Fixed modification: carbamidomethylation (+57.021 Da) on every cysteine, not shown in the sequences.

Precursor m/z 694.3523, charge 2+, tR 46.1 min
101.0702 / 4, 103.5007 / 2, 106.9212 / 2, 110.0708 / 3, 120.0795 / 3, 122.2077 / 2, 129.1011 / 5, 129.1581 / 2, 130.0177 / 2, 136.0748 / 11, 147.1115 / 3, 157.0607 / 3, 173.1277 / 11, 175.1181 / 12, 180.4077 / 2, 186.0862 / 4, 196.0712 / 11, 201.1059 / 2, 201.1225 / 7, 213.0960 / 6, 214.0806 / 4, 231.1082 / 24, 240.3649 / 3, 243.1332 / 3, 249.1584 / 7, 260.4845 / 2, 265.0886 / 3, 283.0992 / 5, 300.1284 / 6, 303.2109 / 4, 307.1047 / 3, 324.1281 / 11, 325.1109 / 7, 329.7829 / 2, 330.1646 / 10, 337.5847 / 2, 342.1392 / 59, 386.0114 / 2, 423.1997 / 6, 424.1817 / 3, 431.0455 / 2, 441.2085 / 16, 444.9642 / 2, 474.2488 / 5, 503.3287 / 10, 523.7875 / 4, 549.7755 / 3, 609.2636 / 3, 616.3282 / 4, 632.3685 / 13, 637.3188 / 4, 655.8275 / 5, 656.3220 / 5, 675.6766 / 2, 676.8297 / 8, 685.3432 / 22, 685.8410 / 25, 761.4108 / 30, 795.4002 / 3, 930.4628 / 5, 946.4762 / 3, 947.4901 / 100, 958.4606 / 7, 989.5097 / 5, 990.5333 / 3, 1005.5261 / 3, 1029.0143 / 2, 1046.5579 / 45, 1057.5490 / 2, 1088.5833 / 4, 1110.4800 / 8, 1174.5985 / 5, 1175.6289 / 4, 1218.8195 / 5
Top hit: [+42.0106]-NGQVWEESLKR (confidence 0.99)
Modified residues: acetylation on the N-terminus | Explained intensity: 69% | Bonds covered: 9 of 10 | From protein: Lactoperoxidase (LPO, P22079) | Stretches of unproven order: S8-L9
Assignments: immonium Q 101.0702 | b1 157.0607 | internal-SL-CO 173.1277 | y1 175.1181 | a2 186.0862 | b2-H2O 196.0712 | internal-SL 201.1225 | b2 214.0806 | y2 303.2109 | b3-H2O 324.1281 | b3-NH3 325.1109 | internal-ESL 330.1646 | b3 342.1392 | b4-H2O 423.1997 | b4-NH3 424.1817 | b4 441.2085 | y7^2 474.2488 | y4 503.3287 | y8^2 523.7875 | y10^2 616.3282 | y5 632.3685 | precursor-H2O^2 685.3432 | precursor-NH3^2 685.8410 | y6 761.4108 | y7-NH3 930.4628 | y7 947.4901 | y8 1046.5579

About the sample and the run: Taxonomy: Homo sapiens. Cleavage enzyme: trypsin. The peptide ions were fragmented by HCD.